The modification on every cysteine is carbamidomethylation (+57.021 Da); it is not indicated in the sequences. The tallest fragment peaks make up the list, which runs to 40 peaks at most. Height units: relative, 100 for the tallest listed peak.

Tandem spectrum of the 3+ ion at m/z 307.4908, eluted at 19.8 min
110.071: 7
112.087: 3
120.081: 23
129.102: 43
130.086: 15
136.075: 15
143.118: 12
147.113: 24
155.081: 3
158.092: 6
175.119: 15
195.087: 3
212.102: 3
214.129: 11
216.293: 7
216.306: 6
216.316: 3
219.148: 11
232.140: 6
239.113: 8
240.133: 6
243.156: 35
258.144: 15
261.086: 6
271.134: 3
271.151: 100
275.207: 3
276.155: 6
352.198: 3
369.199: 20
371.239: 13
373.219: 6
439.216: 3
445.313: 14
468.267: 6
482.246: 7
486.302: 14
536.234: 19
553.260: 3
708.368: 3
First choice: RGGPNYEK, firm, 99%
Modified residues: none
Precursor error: -0.7 ppm
Share of listed intensity explained: 60%
Backbone bonds with an ion: 6 of 7
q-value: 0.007
Measured neutral mass: 919.451 Da
Residues whose order the peaks leave open: R1-G2
Explained peaks:
  112.09 imm. R-NH3
  129.10 y1-H2O
  130.09 y1-NH3
  136.08 imm. Y
  147.11 y1
  155.08 int(GP)
  212.10 int(PN)
  214.13 b2
  243.16 a3
  258.14 y2-H2O
  271.15 b3
  276.16 y2
  439.22 y3
  482.25 b5
  536.23 y4-NH3
  553.26 y4

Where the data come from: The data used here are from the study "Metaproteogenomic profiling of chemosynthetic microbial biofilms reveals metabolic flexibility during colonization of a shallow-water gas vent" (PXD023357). The sample: organism: microbial mat metagenome (Epsilon- and Gammaproteobacteria); material: filamentous microbial biofilm; setting: shallow-water marine gas vent, about 3 m depth; extract: total protein, Laemmli buffer and urea, in-gel trypsin digest; method: label-free nanoLC-MS/MS, C18, Q Exactive HF, data-dependent acquisition. Cleaved with trypsin.